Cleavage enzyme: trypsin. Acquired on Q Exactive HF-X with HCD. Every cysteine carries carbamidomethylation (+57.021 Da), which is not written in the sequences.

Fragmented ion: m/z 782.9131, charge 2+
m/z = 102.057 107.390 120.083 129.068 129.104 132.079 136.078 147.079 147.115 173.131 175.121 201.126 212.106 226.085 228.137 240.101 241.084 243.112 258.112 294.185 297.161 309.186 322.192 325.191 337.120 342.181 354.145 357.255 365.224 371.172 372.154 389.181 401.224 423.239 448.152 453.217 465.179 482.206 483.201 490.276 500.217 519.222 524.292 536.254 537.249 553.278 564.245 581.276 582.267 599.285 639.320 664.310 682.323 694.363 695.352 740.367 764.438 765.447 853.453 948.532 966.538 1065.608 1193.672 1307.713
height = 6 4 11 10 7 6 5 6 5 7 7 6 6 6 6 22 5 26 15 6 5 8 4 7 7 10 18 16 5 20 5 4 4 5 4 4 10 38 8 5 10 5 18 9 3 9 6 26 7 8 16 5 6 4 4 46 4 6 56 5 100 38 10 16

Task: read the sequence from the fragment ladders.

Precursor m/z = 782.9131, charge = 2+, neutral mass = 1563.812 Da.

Beginning at water plus a proton (19.018), read the y ions from the C-terminus:
y1 175.121: +156.103 = R
y2 322.192: +147.071 = F
y3 423.239: +101.047 = T
y4 524.292: +101.053 = T
y5 639.320: +115.028 = D
y6 740.367: +101.047 = T
y7 853.453: +113.086 = L/I
y8 966.538: +113.085 = L/I
y9 1065.608: +99.070 = V
y10 1193.672: +128.064 = Q
y11 1307.713: +114.041 = N
Step from the last y ion to MH+: 257.11 = possibly A + W, or E + Q

For the b series, read from the N-terminus and start from a proton (1.007):
b2 258.112: +257.105 = possibly A + W, or E + Q
b3 372.154: +114.042 = N
b4 500.217: +128.063 = Q
b5 599.285: +99.068 = V

These singly charged ions give only part of the sequence: [257.105 Da]NQVLLTDTTFR. Each L may be isoleucine.

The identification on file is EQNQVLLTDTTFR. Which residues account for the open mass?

257.105: EQ, 257.101 by calculation
The whole peptide comes to 1563.789 Da, against 1563.812 measured.

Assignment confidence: 99%
Interpreted peaks: 175.121 = y1 +R, 322.192 = y2 +F, 423.239 = y3 +T, 524.292 = y4 +T, 639.320 = y5 +D, 740.367 = y6 +T, 853.453 = y7 +L, 966.538 = y8 +L, 1065.608 = y9 +V, 1193.672 = y10 +Q, 1307.713 = y11 +N, 258.112 = b2 +EQ, 372.154 = b3 +N, 500.217 = b4 +Q, 599.285 = b5 +V, 948.532 = y8-H2O, 240.101 = b2-H2O, 241.084 = b2-NH3, 354.145 = b3-H2O, 482.206 = b4-H2O, 581.276 = b5-H2O, 694.363 = b6-H2O, 695.352 = b6-NH3, 102.057 = a1, 228.137 = int. QV, 243.112 = int. QN, 342.181 = int. NQV, 371.172 = int. QNQ, 120.083 = Imm-F